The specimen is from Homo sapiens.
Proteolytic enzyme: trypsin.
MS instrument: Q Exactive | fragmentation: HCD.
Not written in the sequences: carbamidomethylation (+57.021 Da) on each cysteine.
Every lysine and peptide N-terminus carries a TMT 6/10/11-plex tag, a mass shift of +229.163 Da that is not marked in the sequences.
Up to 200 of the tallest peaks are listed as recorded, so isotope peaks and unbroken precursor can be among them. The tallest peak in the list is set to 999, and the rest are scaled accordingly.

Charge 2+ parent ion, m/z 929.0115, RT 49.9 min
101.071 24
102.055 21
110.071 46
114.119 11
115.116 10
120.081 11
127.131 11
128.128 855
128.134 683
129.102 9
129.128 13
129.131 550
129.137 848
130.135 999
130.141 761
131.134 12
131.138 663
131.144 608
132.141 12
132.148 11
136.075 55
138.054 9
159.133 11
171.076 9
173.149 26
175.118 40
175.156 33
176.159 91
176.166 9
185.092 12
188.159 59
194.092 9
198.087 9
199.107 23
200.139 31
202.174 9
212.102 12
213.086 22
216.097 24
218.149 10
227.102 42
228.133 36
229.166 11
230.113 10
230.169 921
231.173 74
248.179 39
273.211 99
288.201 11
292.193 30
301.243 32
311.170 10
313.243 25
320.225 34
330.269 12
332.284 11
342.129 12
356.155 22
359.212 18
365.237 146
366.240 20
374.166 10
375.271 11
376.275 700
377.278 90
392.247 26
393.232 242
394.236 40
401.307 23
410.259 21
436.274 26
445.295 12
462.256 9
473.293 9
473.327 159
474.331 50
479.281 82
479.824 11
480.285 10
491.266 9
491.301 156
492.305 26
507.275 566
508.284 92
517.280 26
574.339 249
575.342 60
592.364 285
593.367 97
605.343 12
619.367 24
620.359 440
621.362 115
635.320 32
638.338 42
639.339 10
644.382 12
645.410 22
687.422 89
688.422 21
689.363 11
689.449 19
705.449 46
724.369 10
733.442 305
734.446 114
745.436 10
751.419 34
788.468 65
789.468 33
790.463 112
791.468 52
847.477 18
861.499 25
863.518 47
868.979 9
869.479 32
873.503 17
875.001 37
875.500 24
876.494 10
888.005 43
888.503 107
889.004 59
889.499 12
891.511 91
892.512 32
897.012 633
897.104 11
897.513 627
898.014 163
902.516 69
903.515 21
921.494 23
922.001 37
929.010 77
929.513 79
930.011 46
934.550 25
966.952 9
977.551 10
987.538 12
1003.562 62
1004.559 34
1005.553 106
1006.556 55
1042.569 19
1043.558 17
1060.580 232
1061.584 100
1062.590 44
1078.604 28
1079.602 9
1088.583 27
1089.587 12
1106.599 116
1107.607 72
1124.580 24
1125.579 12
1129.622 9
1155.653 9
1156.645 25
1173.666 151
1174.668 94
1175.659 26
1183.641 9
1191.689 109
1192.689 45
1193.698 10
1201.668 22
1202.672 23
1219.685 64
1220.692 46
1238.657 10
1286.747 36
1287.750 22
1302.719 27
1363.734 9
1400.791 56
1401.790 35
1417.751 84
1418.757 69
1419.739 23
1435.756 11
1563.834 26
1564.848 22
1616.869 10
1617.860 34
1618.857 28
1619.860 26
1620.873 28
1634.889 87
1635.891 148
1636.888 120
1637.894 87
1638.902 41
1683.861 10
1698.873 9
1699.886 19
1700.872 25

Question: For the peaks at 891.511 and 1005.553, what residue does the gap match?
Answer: gap=114.042; residue=asparagine (N); residue mass=114.043

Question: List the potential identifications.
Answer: YNILGTNTIM(+15.99)DK
How sure: near certain, 99%

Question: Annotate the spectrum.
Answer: 127.131 reporter, 128.128 reporter, 128.134 reporter, 129.128 reporter, 129.131 reporter, 129.137 reporter, 130.135 reporter, 130.141 reporter, 131.134 reporter, 131.138 reporter, 131.144 reporter, 132.141 reporter M+1, 132.148 reporter M+1, 136.075 imm(Y), 198.087 internal-TN-H2O, 200.139 internal-NI-CO, 216.097 internal-TN, 228.133 internal-NI, 230.169 whole tag, 231.173 whole tag M+1, 365.237 a1, 366.240 a1 M+1, 374.166 internal-GTNT, 376.275 y1, 377.278 y1 M+1, 393.232 b1, 394.236 b1 M+1, 473.293 y2-H2O, 479.281 a2, 480.285 a2 M+1, 491.301 y2, 492.305 y2 M+1, 507.275 b2, 508.284 b2 M+1, 574.339 y3-CH4SO, 575.342 y3-CH4SO M+1, 592.364 a3, 593.367 a3 M+1, 620.359 b3, 621.362 b3 M+1, 638.338 y3, 639.339 y3 M+1, 687.422 y4-CH4SO, 688.422 y4-CH4SO M+1, 705.449 a4, 733.442 b4, 734.446 b4 M+1, 751.419 y4, 788.468 y5-CH4SO, 789.468 y5-CH4SO M+1, 790.463 b5, 791.468 b5 M+1, 863.518 a6, 873.503 b6-H2O, 891.511 b6, 892.512 b6 M+1, 897.012 prec-CH4SO^2+, 897.513 prec-CH4SO^2+ M+1, 898.014 prec-CH4SO^2+ M+2, 902.516 y6-CH4SO, 903.515 y6-CH4SO M+1, 929.010 prec^2+, 929.513 prec^2+ M+1, 930.011 prec^2+ M+2, 987.538 b7-H2O, 1003.562 y7-CH4SO, 1004.559 y7-CH4SO M+1, 1005.553 b7, 1006.556 b7 M+1, 1060.580 y8-CH4SO, 1061.584 y8-CH4SO M+1, 1062.590 y8-CH4SO M+2, 1078.604 a8, 1079.602 a8 M+1, 1088.583 b8-H2O, 1089.587 b8-H2O M+1, 1106.599 b8, 1107.607 b8 M+1, 1124.580 y8, 1125.579 y8 M+1, 1173.666 y9-CH4SO, 1174.668 y9-CH4SO M+1, 1191.689 a9, 1192.689 a9 M+1, 1193.698 a9 M+2, 1201.668 b9-H2O, 1202.672 b9-H2O M+1, 1219.685 b9, 1220.692 b9 M+1, 1286.747 y10-CH4SO, 1287.750 y10-CH4SO M+1, 1302.719 b10-CH4SO, 1400.791 y11-CH4SO, 1401.790 y11-CH4SO M+1, 1417.751 b11-CH4SO, 1418.757 b11-CH4SO M+1

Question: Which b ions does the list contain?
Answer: b1, b2, b3, b4, b5, b6, b7, b8 and b9.